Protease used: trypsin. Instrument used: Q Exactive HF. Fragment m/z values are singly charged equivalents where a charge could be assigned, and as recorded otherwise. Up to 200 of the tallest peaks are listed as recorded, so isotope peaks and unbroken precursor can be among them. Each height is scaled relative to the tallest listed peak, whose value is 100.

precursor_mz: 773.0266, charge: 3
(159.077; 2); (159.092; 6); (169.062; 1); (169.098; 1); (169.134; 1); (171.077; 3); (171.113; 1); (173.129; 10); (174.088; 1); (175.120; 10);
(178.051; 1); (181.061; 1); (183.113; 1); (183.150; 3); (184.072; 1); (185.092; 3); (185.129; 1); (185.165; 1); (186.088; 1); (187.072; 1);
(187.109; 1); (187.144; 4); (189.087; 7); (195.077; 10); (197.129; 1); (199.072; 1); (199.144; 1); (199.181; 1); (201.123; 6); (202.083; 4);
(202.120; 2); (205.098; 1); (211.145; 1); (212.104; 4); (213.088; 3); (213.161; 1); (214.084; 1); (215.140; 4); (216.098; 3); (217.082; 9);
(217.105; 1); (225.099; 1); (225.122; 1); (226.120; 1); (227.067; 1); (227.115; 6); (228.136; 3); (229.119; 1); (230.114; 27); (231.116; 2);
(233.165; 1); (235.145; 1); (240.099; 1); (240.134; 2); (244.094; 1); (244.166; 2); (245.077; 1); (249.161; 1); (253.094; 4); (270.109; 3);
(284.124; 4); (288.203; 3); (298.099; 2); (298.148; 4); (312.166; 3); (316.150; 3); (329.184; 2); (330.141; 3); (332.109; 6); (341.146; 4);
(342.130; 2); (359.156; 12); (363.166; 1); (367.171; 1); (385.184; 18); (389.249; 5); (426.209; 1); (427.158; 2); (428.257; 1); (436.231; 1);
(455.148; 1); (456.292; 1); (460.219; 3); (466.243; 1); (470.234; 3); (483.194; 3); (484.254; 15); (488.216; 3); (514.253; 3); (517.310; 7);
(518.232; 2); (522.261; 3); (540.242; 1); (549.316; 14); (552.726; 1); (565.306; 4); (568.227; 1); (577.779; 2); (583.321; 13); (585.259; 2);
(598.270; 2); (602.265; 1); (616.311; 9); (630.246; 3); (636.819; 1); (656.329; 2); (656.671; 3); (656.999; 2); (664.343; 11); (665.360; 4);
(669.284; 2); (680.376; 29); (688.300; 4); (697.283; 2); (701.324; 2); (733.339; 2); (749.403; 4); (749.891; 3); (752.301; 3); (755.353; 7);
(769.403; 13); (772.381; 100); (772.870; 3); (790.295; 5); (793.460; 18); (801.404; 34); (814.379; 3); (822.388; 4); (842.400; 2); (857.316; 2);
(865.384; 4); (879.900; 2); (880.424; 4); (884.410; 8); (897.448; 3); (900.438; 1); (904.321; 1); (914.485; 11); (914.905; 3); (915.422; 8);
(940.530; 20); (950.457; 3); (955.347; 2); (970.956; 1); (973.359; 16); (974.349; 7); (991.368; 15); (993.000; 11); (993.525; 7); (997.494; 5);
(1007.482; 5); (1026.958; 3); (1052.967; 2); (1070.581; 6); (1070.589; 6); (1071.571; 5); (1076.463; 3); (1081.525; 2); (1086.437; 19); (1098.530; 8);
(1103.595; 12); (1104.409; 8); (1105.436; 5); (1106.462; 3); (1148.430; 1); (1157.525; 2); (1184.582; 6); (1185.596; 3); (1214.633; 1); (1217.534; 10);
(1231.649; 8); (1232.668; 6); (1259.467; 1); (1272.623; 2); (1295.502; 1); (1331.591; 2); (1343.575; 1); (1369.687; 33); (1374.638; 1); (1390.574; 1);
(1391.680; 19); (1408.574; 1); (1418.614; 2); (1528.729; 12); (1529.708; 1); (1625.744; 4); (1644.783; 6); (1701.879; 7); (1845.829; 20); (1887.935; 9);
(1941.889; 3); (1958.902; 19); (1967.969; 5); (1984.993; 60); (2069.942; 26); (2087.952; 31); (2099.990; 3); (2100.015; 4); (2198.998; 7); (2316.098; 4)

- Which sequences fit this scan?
  TQELSDDHC[Carbamidomethyl]QYFIYQTLR
Estimated probability: 0.99
Close rivals: nothing close

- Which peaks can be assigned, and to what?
  175.120 = y1 +R, 288.203 = y2 +L, 389.249 = y3 +T, 517.310 = y4 +Q, 680.376 = y5 +Y, 793.460 = y6 +I, 940.530 = y7 +F, 1103.595 = y8 +Y, 1231.649 = y9 +Q, 1391.680 = y10 +C[Carbamidomethyl], 1528.729 = y11 +H, 822.388 = y12++ +D, 879.900 = y13++ +D, 1845.829 = y14 +S, 1958.902 = y15 +L, 2087.952 = y16 +E, 230.114 = b2 +TQ, 359.156 = b3 +E, 1214.633 = y9-NH3, 1374.638 = y10-NH3, 1625.744 = y12-H2O, 914.905 = y14-NH3++, 1941.889 = y15-NH3, 970.956 = y15-H2O++, 2069.942 = y16-H2O, 2198.998 = y17-NH3, 212.104 = b2-H2O, 213.088 = b2-NH3, 341.146 = b3-H2O, 342.130 = b3-NH3, 202.120 = a2, 316.150 = LSD internal, 231.116 = b2 13C

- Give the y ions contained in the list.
  y1, y2, y3, y4, y5, y6, y7, y8, y9, y10, y11, y12, y13, y14, y15 and y16.